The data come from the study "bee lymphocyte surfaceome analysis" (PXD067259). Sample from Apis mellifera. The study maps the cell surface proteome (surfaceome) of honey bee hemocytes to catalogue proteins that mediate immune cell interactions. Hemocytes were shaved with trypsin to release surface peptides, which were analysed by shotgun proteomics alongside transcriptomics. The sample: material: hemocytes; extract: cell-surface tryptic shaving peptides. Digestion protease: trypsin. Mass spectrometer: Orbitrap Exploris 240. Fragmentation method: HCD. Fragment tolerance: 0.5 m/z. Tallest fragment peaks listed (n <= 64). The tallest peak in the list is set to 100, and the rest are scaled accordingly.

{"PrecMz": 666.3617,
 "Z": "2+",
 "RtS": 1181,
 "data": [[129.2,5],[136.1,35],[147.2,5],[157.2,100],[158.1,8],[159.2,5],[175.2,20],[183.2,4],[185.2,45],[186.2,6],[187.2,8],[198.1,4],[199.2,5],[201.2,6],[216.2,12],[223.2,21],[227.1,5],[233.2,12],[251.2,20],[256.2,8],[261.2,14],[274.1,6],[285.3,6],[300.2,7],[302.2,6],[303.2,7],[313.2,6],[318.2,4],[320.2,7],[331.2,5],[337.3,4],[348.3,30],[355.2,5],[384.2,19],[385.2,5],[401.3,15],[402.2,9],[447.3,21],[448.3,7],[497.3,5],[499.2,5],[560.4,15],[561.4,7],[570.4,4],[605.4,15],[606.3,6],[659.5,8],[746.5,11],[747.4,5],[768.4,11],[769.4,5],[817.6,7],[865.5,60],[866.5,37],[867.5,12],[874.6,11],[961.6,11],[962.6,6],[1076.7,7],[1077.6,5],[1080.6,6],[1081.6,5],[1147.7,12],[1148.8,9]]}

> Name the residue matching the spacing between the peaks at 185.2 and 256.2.
Difference 71.0, in line with alanine (A) (residue mass 71.0).

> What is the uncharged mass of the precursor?
Taking the proton mass 1.00728 off the m/z and then multiplying by 2 gives 1330.709 Da.

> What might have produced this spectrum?
AIADSGASVIVSGGK
Probability: 99%

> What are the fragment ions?
129.2 (y1-18), 147.2 (y1), 157.2 (a2), 185.2 (b2), 187.2 (y2-17), 256.2 (b3), 261.2 (y3), 331.2 (y4-17), 348.3 (y4), 447.3 (y5), 448.3 (y5 isotope), 497.3 (b6-18), 560.4 (y6), 561.4 (y6 isotope), 659.5 (y7), 746.5 (y8), 747.4 (y8 isotope), 817.6 (y9), 874.6 (y10), 961.6 (y11), 962.6 (y11 isotope), 1076.7 (y12), 1077.6 (y12 isotope), 1147.7 (y13), 1148.8 (y13 isotope)

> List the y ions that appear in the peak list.
y1, y3, y4, y5, y6, y7, y8, y9, y10, y11, y12 and y13.

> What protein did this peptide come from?
T-complex protein 1 subunit theta (551436, A0A7M7RAP2), residues 282 to 296.

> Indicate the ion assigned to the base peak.
The signal at m/z 157.2 is annotated a2: the first 2 residues (AI), charge 1+, minus CO.

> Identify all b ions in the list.
b2 and b3.